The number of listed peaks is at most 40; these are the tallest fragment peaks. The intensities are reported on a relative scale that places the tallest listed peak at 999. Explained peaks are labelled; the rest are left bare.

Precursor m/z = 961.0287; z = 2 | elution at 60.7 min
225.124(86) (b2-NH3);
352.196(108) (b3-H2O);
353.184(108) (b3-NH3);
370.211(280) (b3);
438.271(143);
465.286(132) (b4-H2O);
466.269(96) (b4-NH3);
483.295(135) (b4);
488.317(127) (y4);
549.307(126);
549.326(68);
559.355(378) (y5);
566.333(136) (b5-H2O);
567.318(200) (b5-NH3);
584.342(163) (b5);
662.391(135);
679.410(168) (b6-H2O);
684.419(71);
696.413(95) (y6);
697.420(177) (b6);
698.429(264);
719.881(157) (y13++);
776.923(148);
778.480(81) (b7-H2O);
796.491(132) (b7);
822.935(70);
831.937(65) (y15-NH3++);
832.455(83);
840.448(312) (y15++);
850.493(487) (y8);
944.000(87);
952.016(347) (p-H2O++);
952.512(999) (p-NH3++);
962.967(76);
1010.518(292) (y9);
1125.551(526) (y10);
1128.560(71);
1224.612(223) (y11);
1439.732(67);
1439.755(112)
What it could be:
1) QLQITLVDC(cam)PGHASLIR (near certain, 99%)
Modified residues: carbamidomethylation on C9
Elemental formula: C83H141N25O25S
Calculated mass: 1920.0251 Da
Precursor error: +9.2 ppm
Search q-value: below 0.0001
Residues the ladder does not order: Q1-L2, P10-G11, S14-R17

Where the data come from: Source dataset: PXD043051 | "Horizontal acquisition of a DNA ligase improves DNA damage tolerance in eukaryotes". Taxon: Adineta vaga. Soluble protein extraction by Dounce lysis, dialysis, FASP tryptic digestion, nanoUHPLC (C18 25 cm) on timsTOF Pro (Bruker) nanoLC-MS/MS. Conditions of this sample: material: whole animal soluble protein extract. The digest was prepared with trypsin. Instrument used: timsTOF Pro.